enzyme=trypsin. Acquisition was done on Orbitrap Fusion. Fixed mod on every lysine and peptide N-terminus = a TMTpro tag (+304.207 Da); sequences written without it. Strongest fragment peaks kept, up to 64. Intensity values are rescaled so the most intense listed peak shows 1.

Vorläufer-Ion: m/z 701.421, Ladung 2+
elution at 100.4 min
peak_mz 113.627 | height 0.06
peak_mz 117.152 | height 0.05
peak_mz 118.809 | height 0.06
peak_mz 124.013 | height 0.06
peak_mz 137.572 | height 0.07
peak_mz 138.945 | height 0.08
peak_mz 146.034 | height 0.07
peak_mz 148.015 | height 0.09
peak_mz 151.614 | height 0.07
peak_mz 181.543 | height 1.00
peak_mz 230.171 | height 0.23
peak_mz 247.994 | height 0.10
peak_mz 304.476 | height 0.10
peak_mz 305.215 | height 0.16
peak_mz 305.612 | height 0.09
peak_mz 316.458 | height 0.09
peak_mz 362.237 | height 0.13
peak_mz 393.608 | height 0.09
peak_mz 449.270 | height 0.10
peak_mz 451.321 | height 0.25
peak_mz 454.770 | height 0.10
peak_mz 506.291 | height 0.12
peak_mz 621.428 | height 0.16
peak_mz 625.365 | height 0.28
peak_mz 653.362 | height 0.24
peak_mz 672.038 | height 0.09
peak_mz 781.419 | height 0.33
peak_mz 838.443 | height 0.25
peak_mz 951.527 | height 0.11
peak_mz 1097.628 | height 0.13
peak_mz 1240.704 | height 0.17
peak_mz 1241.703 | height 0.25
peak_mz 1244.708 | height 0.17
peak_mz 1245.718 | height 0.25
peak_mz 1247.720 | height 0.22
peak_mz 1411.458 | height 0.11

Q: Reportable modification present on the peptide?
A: Negative.

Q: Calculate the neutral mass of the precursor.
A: Neutral mass: 1400.827 Da; formula: (m/z − 1.00728) × 2.

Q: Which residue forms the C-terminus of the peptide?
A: Lysine, symbol K.

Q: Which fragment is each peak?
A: 451.321 y1, 621.428 y3, 362.237 b1, 449.270 b2, 506.291 b3, 653.362 b4, 781.419 b5, 838.443 b6, 951.527 b7, 625.365 a4, 305.215 whole tag

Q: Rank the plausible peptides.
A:
#1 GSGFQGLK [secure]

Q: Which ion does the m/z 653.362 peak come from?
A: The peak at m/z 653.362 is b4: the first 4 residues (GSGF), charge 1+.

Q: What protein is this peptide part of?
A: Inactive dipeptidyl peptidase 10 (Dpp10, Q6NXK7), residues 604 to 611.